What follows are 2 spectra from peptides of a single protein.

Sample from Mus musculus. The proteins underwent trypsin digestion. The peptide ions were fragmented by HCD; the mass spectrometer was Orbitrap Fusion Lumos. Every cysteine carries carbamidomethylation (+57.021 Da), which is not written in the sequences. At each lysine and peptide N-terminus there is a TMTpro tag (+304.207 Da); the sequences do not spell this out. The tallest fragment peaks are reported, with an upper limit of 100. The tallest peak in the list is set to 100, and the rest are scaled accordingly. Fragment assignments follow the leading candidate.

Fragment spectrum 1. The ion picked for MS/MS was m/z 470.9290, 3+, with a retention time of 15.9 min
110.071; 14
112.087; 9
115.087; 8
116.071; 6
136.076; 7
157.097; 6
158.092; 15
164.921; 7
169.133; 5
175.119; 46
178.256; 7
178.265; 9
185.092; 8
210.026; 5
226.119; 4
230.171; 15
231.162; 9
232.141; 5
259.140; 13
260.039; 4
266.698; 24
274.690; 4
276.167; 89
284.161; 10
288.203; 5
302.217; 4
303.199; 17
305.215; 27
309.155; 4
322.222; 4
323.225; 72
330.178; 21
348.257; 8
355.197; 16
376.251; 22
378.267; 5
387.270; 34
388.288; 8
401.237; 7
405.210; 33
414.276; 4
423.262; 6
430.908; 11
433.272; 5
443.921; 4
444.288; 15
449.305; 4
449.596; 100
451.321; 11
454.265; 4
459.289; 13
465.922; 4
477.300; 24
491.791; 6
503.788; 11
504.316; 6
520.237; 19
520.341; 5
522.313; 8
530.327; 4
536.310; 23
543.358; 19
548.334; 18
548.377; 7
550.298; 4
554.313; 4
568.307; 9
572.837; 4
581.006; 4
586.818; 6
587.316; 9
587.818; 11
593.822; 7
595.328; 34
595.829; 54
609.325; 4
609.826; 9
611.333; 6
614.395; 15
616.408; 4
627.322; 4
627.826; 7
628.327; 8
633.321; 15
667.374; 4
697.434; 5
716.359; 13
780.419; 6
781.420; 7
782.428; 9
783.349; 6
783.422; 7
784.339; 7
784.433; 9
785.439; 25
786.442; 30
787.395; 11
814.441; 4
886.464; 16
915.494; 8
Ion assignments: 112.087 (imm R-NH3), 158.092 (y1-NH3+), 175.119 (y1+), 231.162 (b1++), 259.140 (y2-NH3+), 276.167 (y2+), 305.215 (intact tag), 405.210 (y3+), 449.596 (parent-CH4SO+++), 503.788 (b6++), 520.237 (y4+), 543.358 (b2-NH3+), 568.307 (b7++), 609.826 (b8-H2O++), 614.395 (b3-NH3+), 633.321 (y5+), 716.359 (y6-CH4SO+), 787.395 (y7-CH4SO+), 886.464 (y8-CH4SO+)
Suggested sequence: RVAM[Oxidation]IDETR (99%)

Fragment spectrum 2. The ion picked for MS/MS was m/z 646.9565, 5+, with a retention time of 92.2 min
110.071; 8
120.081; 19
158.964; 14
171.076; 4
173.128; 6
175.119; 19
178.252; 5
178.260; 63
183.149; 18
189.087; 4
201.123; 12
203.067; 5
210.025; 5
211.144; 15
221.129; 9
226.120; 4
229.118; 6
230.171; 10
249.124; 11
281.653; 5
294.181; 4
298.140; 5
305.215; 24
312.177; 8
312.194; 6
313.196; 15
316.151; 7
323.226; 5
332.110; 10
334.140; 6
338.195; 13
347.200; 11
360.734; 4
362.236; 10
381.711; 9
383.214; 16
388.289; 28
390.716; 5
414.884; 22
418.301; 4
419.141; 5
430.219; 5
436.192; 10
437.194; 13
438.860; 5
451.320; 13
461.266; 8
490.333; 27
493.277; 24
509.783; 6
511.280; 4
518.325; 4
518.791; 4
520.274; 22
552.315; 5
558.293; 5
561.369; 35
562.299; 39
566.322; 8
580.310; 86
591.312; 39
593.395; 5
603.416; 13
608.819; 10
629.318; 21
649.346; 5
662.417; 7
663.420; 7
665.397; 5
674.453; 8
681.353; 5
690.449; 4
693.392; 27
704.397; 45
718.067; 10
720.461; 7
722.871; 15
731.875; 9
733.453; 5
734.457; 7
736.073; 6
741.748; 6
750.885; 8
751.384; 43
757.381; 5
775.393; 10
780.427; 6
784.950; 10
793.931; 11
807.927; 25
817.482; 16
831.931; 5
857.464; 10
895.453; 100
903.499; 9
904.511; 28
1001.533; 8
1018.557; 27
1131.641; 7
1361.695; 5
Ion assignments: 110.071 (imm H), 171.076 (ST-H2O internal), 173.128 (SI-CO internal), 175.119 (y1+), 189.087 (ST internal), 201.123 (SI internal), 203.067 (SD internal), 229.118 (DL internal), 298.140 (ISD-H2O internal), 305.215 (intact tag), 312.177 (y2+), 316.151 (ISD internal), 332.110 (TDD internal), 362.236 (b1+), 383.214 (y3+), 419.141 (STDD internal), 490.333 (GK internal), 493.277 (b2+), 509.783 (y9++), 520.274 (y4+), 552.315 (a3+), 561.369 (AGK internal), 562.299 (b3-H2O+), 566.322 (y10++), 580.310 (b3+), 591.312 (y5+), 603.416 (GKL internal), 665.397 (a4+), 674.453 (LAGK internal), 681.353 (y12++), 690.449 (GKLS internal), 693.392 (b4+), 704.397 (y6+), 718.067 (y17+++), 722.871 (y13-H2O++), 731.875 (y13++), 741.748 (y18+++), 775.393 (y14++), 780.427 (b5+), 784.950 (b10++), 817.482 (y7+), 831.931 (y15++), 895.453 (b6+), 904.511 (y8+), 1001.533 (y9-NH3+), 1018.557 (y9+), 1131.641 (y10+), 1361.695 (y12+)
Suggested sequence: GMSISDLAGKLSTDDLNSLIAHAHR (99%)

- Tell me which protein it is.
  MICOS complex subunit Mic60 (Immt, Q8CAQ8).

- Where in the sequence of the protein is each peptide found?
  GMSISDLAGKLSTDDLNSLIAHAHR (385-409), RVAMIDETR (643-651).

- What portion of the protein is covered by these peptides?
  34 of 757 residues; coverage 4%.